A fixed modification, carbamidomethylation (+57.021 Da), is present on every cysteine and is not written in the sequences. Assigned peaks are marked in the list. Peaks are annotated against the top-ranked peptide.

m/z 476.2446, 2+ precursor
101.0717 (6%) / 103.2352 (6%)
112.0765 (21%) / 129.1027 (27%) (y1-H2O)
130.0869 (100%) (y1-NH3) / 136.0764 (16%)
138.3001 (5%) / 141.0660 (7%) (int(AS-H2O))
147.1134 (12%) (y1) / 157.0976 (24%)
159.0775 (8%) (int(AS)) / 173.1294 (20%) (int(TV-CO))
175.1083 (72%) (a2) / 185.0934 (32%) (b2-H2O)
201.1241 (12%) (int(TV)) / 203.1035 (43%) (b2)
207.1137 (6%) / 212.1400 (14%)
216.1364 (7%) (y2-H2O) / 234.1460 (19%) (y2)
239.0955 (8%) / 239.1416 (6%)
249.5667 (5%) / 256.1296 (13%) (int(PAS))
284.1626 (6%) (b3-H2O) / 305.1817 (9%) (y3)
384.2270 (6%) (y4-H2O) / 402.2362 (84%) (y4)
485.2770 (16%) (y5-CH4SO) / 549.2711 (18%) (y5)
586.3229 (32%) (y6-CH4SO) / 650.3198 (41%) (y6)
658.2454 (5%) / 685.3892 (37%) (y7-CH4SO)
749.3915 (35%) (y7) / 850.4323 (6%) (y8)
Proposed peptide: TTVTM[Oxidation]PASK
Conf.: 99%
Other possibilities: none
PTMs: oxidation on M5 | Precursor mass error: +0.4 ppm | Intensity explained: 85% | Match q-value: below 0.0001 | Protein match: Small ribosomal subunit protein uS8 (rpsH, Q7WRA9) | Residues: 23-31 | Organism: Bordetella bronchiseptica | Neutral mass: 950.475 Da

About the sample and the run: The biological material was derived from Bordetella bronchiseptica. Recorded for this sample: material: cells; medium: Stainer-Scholte medium. Proteins were cut into peptides with trypsin. Acquired on Q Exactive.